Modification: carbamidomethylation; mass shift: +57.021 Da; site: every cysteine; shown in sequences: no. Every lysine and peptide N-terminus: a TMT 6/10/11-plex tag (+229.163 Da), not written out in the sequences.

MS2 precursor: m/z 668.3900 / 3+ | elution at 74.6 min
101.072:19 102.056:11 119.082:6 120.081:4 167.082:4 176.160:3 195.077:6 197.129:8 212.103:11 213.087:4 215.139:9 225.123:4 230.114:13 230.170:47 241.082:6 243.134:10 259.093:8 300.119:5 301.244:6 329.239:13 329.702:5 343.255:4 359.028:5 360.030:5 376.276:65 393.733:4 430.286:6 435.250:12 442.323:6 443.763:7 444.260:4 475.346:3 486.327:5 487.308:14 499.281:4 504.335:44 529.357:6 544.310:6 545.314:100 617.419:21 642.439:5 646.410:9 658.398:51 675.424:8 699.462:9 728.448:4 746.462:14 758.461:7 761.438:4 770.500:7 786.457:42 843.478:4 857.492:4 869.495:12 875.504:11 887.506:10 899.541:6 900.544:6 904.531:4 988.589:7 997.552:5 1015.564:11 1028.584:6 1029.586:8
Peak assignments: 376.276 -> y1, 504.335 -> y2, 617.419 -> y3, 746.462 -> y4, 875.504 -> y5, 988.589 -> y6, 329.239 -> b1, 430.286 -> b2, 545.314 -> b3, 658.398 -> b4, 786.457 -> b5, 887.506 -> b6, 1015.564 -> b7, 486.327 -> y2-H2O, 487.308 -> y2-NH3, 728.448 -> y4-H2O, 857.492 -> y5-H2O, 869.495 -> b6-H2O, 997.552 -> b7-H2O, 301.244 -> a1, 758.461 -> a5, 212.103 -> int. QT-H2O, 215.139 -> int. LE-CO, 225.123 -> int. LE-H2O, 230.114 -> int. QT, 241.082 -> int. EE-H2O, 243.134 -> int. LE, 259.093 -> int. EE, 101.072 -> imm. Q, 102.056 -> imm. E, 230.170 -> cleaved tag
Interpretation: VTDLQTQLEELQK (high, 99%)
Modified residues: only the fixed ones | Elemental formula: C82[13C]8H153N19[15N]2O29 | Precursor mass error: +6.5 ppm | Matched intensity: 76% | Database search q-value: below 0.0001 | Protein match: Golgin subfamily A member 4 (Golga4, Q91VW5) | Species: Mus musculus | Residues whose order the peaks leave open: none

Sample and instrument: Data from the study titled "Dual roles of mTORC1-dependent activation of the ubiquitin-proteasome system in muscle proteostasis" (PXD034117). Organism(s): Mus musculus. Sample details: material: skeletal muscle. Peptides were generated by digestion with trypsin. Instrument of acquisition: Q Exactive HF.